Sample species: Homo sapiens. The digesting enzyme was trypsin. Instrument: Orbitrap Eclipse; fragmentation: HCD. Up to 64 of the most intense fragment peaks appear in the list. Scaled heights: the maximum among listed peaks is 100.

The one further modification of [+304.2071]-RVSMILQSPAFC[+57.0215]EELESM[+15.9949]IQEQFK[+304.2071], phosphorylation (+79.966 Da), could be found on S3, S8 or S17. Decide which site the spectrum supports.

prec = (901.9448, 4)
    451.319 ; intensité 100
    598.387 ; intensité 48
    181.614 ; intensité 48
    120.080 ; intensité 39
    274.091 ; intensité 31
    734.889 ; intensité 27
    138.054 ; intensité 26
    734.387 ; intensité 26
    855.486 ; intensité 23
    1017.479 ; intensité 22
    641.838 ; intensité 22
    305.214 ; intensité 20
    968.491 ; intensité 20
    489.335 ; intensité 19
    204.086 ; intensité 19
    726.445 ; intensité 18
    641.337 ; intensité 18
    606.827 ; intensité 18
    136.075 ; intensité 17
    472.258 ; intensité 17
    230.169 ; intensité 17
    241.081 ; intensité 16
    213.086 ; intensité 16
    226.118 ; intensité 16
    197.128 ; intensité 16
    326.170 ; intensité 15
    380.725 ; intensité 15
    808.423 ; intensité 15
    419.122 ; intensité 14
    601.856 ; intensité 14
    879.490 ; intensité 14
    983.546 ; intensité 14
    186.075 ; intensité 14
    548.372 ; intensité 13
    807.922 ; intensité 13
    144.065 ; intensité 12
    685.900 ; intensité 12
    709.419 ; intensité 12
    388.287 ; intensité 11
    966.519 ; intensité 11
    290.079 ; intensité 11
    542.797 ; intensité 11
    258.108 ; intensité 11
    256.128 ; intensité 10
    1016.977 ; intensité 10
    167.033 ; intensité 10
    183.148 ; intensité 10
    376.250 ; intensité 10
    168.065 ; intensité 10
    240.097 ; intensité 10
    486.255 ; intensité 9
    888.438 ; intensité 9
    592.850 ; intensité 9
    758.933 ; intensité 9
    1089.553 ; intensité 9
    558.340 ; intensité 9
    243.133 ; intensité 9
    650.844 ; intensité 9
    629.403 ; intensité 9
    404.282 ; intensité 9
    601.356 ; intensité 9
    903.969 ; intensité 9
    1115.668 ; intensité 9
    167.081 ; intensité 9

It sits on S3: [+304.2071]-RVS[+79.9663]MILQSPAFC[+57.0215]EELESM[+15.9949]IQEQFK[+304.2071]. Modification at S3 explains b5²⁺ at 486.255, b6²⁺ at 542.797 and b7²⁺ at 606.827; modification at S8 does not. On the basis of b7²⁺ at 606.827, b10²⁺ at 734.387 and b11²⁺ at 807.922, the site that fits is S3, not S17.

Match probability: 98%
Peak annotations:
| m/z | ion |
|---|---|
| 120.080 | imm. F |
| 256.128 | internal SPA |
| 305.214 | intact tag |
| 380.725 | b4-H3PO4²⁺ |
| 419.122 | internal C[+57.0215]EE |
| 451.319 | y1 |
| 486.255 | b5²⁺ |
| 542.797 | b6²⁺ |
| 598.387 | y2 |
| 601.356 | b8-H3PO4²⁺ |
| 606.827 | b7²⁺ |
| 629.403 | b3-H3PO4 |
| 641.337 | b8-H2O²⁺ |
| 641.838 | b8-H2O²⁺ M+1 |
| 709.419 | y3-NH3 |
| 726.445 | y3 |
| 734.387 | b10²⁺ |
| 734.889 | b10²⁺ M+1 |
| 758.933 | b11-H3PO4²⁺ |
| 807.922 | b11²⁺ |
| 808.423 | b11²⁺ M+1 |
| 855.486 | y4 |
| 966.519 | y5-NH3 |
| 983.546 | y5 |
| 1016.977 | b14²⁺ |
| 1017.479 | b14²⁺ M+1 |